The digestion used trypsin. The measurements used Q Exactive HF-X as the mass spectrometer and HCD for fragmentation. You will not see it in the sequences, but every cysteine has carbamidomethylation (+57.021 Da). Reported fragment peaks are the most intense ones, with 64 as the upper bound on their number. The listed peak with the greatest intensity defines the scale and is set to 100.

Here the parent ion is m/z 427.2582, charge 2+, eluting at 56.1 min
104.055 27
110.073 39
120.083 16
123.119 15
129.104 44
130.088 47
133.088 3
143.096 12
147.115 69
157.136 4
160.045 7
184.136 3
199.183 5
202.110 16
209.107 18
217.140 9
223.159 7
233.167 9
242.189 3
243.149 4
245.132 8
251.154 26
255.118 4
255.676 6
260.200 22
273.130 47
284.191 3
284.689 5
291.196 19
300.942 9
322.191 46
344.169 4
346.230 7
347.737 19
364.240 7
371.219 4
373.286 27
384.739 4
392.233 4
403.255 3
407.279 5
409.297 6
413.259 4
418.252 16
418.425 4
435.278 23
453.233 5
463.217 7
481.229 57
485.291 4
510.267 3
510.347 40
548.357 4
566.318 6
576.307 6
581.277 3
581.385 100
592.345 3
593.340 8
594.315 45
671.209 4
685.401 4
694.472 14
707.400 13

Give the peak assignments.
147.115 y1 +K | 260.200 y2 +L | 373.286 y3 +L | 510.347 y4 +H | 255.676 y4++ | 581.385 y5 +A | 291.196 y5++ | 694.472 y6 +L | 347.737 y6++ | 160.045 b1 +(+27.99)-M | 273.130 b2 +L | 344.169 b3 +A | 481.229 b4 +H | 594.315 b5 +L | 707.400 b6 +L | 129.104 y1-H2O | 130.088 y1-NH3 | 242.189 y2-H2O | 255.118 b2-H2O | 463.217 b4-H2O | 576.307 b5-H2O | 453.233 a4 | 566.318 a5 | 418.252 parent-H2O++ | 209.107 internal-AH | 223.159 internal-HL-CO | 251.154 internal-HL | 322.191 internal-LAH | 364.240 internal-HLL | 435.278 internal-LAHL | 104.055 M immonium | 110.073 H immonium

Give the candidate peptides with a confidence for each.
(+27.99)-MLAHLLK
Posterior probability: 85%
Could also be: other, 15%